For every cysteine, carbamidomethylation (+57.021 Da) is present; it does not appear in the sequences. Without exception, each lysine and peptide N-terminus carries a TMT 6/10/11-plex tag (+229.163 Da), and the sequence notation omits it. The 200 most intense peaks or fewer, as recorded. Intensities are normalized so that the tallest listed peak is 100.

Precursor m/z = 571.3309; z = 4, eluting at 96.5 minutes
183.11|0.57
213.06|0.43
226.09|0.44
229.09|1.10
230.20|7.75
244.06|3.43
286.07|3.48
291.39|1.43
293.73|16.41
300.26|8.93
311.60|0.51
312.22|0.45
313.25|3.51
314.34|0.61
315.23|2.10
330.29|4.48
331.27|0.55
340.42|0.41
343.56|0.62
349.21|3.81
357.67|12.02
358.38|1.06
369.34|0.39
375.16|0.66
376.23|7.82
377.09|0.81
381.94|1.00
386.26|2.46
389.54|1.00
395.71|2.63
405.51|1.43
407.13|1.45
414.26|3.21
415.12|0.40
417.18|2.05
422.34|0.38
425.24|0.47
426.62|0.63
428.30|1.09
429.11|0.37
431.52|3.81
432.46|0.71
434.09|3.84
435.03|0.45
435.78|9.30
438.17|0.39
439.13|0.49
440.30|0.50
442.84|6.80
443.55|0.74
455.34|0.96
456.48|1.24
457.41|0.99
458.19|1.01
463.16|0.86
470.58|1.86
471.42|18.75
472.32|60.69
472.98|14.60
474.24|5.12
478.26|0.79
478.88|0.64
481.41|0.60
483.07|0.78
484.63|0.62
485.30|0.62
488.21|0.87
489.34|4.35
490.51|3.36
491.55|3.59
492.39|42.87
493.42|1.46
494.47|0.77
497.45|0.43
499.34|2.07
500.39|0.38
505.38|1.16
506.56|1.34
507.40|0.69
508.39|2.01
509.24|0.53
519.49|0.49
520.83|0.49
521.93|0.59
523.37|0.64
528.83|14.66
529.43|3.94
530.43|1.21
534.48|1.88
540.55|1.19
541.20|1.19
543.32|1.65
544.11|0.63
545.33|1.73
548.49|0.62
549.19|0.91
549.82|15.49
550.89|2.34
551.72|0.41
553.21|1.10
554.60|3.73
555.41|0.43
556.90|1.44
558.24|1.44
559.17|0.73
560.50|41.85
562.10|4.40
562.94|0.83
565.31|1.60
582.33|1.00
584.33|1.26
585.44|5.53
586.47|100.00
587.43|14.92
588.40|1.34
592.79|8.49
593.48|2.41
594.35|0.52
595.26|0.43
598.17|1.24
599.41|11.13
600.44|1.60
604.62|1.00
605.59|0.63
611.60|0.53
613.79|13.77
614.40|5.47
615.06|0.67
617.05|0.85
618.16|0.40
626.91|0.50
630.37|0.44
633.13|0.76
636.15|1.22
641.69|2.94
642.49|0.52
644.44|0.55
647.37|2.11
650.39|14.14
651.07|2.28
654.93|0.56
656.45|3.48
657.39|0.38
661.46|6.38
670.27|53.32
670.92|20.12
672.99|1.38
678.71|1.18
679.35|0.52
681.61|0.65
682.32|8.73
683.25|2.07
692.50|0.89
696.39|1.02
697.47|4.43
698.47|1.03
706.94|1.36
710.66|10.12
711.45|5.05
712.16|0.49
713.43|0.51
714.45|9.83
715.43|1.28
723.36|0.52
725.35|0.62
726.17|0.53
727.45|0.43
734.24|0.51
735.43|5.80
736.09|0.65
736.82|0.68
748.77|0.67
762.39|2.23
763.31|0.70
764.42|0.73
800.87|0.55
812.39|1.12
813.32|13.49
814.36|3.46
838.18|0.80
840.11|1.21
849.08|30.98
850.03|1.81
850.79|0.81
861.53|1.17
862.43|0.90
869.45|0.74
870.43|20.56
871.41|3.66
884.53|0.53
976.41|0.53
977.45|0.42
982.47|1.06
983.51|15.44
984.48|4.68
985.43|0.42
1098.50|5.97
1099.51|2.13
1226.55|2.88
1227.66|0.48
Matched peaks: 586.47 y3 | 670.27 b10^2 | 492.39 b7^2 | 849.08 b11^2 | 870.43 b6 | 471.42 y2-18 | 293.73 y3^2 | 549.82 b8^2 | 983.51 b7 | 587.43 y3+i | 650.39 y7^2 or y13-18^3 | 613.79 b9^2 | 813.32 b5 | 435.78 b6^2 | 682.32 b4 | 376.23 y1 | 1098.50 b8 | 735.43 y9^2 | 984.48 b7+i | 489.34 y2 | 871.41 b6+i | 814.36 b5+i | 414.26 b2-18 | 1226.55 b9 | 1099.51 b8+i | 683.25 b4+i | 377.09 y1+i | 1227.66 b9+i | 415.12 b2-18+i
Potential peptides: {"SDSYMGLDQIKPLK": "99%"}
PTMs: only the fixed ones; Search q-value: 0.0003; Source protein: Translocation protein SEC63 homolog (SEC63, Q9UGP8); Location: 700-713; Measured neutral mass: 2281.294 Da

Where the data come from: The sample derives from Homo sapiens. Experimental condition: fraction: 18. Digestion: trypsin. Instrument used: Orbitrap Fusion Lumos. Fragmentation used: CID. Fragments were measured at unit resolution, so match them within 0.5 m/z.